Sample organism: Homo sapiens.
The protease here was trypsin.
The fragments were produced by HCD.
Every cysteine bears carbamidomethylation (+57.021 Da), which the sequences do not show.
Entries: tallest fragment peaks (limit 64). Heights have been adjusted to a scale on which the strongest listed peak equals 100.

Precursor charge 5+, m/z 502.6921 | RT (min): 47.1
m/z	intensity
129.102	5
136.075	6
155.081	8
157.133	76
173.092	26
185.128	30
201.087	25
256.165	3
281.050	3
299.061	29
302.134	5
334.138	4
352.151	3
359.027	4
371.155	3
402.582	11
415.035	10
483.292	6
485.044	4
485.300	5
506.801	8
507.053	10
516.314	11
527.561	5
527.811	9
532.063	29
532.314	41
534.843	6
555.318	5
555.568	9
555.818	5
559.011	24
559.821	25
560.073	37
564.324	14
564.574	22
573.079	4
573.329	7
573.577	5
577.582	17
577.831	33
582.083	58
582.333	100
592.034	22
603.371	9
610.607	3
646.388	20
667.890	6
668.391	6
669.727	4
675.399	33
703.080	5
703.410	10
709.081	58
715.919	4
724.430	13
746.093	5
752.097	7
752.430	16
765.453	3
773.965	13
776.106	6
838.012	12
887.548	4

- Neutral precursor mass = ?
  2508.424 Da, which is the difference m/z − 1.00728 multiplied by 5.

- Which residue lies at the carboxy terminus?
  Arginine, i.e. R.

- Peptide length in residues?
  22 amino acid residues.

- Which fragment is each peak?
  y9 2+ at 534.843, y10 2+ at 603.371, y10 3+ at 402.582, y11 2+ at 667.890, y12 2+ at 724.430, y12 3+ at 483.292, y13 2+ at 773.965, y13 3+ at 516.314, y14 2+ at 838.012, y14 3+ at 559.011, y15 2+ at 887.548, y15 3+ at 592.034, y16 3+ at 646.388, y17 3+ at 675.399, y18 3+ at 709.081, y19 3+ at 752.097, b2 at 185.128, b3 at 256.165, b20 3+ at 746.093, y12-NH3 2+ at 715.919, y13-NH3 2+ at 765.453, a2 at 157.133, int. AET at 302.134, int. TSY-H2O at 334.138, int. TSY at 352.151, immonium Y at 136.075, y11 2+ 13C at 668.391, y19 3+ 13C at 752.430

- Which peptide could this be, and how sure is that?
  {"ALAETSYVKVLEHVVRVNARVR": "99%"}

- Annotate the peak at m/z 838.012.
  What appears at m/z 838.012 is y14 2+, namely the last 14 residues (KVLEHVVRVNARVR), charge 2+.

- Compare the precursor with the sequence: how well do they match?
  The calculated value is m/z 502.6931, and the resulting error is -1.9 ppm.

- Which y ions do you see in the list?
  y9, y10, y11, y12, y13, y14, y15, y16, y17, y18 and y19.

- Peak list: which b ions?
  b2, b3 and b20.